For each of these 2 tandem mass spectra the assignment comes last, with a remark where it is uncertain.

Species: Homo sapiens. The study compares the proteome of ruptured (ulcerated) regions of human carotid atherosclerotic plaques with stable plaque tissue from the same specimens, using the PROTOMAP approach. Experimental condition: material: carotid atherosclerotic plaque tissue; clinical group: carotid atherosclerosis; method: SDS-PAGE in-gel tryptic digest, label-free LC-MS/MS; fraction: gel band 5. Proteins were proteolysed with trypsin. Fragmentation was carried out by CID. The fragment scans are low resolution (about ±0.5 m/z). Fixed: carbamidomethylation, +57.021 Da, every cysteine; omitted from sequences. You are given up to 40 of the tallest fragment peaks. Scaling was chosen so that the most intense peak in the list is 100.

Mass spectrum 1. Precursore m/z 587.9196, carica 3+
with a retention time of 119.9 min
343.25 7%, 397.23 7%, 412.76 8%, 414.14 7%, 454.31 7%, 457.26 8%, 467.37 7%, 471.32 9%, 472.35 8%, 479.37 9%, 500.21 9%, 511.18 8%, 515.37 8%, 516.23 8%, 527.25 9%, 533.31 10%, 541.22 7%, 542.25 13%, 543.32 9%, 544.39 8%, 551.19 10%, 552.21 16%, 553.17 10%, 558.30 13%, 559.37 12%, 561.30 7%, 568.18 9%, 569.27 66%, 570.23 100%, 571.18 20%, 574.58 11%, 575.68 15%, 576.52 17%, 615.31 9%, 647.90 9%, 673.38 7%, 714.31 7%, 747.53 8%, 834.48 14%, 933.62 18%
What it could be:
- ETADTDTADQVM(+31.99)ASFK | 35%
Ion assignments:
mz,ion
615.31,y5
714.31,y6
479.37,y8(2+)
673.38,y12(2+)
574.58,b11(2+)
500.21,b5-18

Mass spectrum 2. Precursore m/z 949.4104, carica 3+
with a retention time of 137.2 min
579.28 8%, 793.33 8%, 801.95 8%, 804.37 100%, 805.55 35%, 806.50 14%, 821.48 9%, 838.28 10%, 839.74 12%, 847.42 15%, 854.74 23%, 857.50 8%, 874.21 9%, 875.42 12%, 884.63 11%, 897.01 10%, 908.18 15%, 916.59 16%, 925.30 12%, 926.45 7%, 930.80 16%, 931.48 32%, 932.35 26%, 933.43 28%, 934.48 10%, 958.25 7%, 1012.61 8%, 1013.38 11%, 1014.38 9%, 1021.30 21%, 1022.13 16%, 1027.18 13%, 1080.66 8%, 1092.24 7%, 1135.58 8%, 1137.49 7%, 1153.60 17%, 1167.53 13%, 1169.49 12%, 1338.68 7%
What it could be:
- NMNCIEM(+31.99)GGNP(+15.99)LENSGFEPGAFDGLK | 25%
- NM(+15.99)NCIEM(+31.99)GGNPLENSGFEPGAFDGLK | 10%
Ion assignments, taking the likeliest candidate:
mz,ion
579.28,y5
804.37,y8
933.43,y9
1080.66,y10
1137.49,y11
1338.68,y13
847.42,y16(2+)
925.30,b7
908.18,b7-17
1021.30,b9-18
805.55,y8 13C
926.45,b7 13C
934.48,y9 13C